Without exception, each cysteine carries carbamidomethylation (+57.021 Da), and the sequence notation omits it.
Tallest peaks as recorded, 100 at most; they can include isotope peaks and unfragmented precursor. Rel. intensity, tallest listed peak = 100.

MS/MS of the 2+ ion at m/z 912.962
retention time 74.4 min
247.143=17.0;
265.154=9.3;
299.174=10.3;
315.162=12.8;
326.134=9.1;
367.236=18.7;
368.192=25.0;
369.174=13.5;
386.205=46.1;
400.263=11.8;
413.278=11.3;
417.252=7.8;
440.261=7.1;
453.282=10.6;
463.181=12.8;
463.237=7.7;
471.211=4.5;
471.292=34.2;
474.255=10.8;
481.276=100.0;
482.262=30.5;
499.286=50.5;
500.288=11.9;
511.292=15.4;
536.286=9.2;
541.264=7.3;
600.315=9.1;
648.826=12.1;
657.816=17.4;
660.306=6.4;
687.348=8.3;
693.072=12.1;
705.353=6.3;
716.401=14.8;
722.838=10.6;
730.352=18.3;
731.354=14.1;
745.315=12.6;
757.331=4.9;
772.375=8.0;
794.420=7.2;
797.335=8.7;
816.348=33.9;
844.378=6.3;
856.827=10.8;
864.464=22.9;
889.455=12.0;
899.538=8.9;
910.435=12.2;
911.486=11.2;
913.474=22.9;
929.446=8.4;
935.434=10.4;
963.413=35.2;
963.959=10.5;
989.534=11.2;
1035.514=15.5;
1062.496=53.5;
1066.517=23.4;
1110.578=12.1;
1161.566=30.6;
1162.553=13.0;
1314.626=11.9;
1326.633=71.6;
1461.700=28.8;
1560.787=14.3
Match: ALNSLPYDSPGQAFVVF
Probability: 99%
Lower-ranked matches: none
Backbone bonds with an ion: 8 of 16
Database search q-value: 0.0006
Protein's organism: Arabidopsis thaliana
Precursor neutral mass: 1823.909 Da
Termini: one end was not made by the enzyme
Order not fixed by the main ion series: A1-N3, P6-Y7, D8-S9, P10-A13, V16-F17
Labelled peaks: 247.143 y2-H2O, 265.154 y2, 299.174 b3, 368.192 b4-H2O, 369.174 b4-NH3, 386.205 b4, 417.252 internal AFVV, 463.181 internal PYDS, 471.292 a5, 481.276 b5-H2O, 482.262 b5-NH3, 499.286 b5, 500.288 b5 13C, 511.292 y4, 600.315 internal PGQAFV, 864.464 y8, 1066.517 y10, 1314.626 b13, 1326.633 y12, 1461.700 b14, 1560.787 b15

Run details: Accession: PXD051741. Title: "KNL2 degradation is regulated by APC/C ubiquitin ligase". The biological material was derived from Arabidopsis thaliana. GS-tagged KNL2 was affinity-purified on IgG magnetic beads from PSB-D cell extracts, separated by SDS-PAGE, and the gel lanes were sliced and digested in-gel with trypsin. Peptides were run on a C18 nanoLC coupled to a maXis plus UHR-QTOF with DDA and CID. The sample: extract: IgG bead affinity purification, in-gel tryptic digest. Enzymatic digestion was performed using trypsin. The mass spectrometer used for acquisition was maXis.